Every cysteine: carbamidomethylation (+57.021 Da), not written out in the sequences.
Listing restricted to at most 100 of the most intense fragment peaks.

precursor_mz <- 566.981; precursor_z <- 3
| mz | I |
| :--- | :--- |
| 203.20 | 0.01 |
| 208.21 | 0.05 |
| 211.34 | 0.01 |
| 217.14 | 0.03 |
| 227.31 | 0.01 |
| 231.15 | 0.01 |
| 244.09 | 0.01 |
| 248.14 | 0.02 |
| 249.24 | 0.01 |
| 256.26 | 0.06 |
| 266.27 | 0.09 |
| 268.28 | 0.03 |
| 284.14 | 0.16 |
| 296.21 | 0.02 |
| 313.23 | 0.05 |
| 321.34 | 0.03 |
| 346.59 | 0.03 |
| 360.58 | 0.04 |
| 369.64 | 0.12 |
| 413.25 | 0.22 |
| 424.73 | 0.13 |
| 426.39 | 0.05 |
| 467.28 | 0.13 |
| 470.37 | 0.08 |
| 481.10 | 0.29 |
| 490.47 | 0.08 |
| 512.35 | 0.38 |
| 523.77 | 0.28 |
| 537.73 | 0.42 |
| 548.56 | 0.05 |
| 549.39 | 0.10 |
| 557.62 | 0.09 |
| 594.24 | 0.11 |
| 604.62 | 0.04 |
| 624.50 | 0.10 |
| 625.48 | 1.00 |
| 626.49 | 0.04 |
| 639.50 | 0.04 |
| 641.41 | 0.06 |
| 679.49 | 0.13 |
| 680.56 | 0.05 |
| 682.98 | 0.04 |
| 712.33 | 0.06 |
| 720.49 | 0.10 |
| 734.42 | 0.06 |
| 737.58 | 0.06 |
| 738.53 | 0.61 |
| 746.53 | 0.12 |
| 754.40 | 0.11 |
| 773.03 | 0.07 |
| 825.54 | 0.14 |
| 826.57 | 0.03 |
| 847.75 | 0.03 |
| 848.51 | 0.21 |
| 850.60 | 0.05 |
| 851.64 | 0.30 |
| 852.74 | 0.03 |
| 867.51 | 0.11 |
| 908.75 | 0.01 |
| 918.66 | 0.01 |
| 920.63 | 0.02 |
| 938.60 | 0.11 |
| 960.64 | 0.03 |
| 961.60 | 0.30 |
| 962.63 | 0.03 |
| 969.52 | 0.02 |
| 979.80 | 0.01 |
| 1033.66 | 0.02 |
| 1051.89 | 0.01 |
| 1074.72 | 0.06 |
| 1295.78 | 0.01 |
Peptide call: AK(+8)FSDYQLILDELK(+8) (confident, 99%)
Chemical formula: C66[13C]12H123N13[15N]4O24
Matched intensity: 56%
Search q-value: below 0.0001
Source protein: Uncharacterized protein (NWMN_0534, A0A0H3KB62)
Protein positions: 2-15
Taxon: Staphylococcus aureus
Residues the ladder does not order: A1-K2, F3-Y6, D11-E12
Annotation: 268.28 (y2); 512.35 (y4); 625.48 (y5); 313.23 (y5^2); 738.53 (y6); 851.64 (y7); 426.39 (y7^2); 490.47 (y8^2); 746.53 (y12^2); 208.21 (b2); 848.51 (b7); 424.73 (b7^2); 961.60 (b8); 1074.72 (b9); 537.73 (b9^2); 594.24 (b10^2); 773.03 (b13^2); 737.58 (y12-H2O^2); 720.49 (b6 or y6-H2O); 626.49 (y5+i); 852.74 (y7+i)

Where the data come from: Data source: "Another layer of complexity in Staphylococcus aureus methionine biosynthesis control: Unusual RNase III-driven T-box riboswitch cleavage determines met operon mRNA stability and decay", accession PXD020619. The sample was obtained from Staphylococcus aureus subsp. aureus str. Newman. Sample details: strain: Newman; material: cells; medium: chemically defined medium without methionine; treatment: methionine addition after methionine deprivation; dose: 10 mM methionine. Peptides were produced with trypsin as the protease. Fragment tolerance: 0.5 m/z.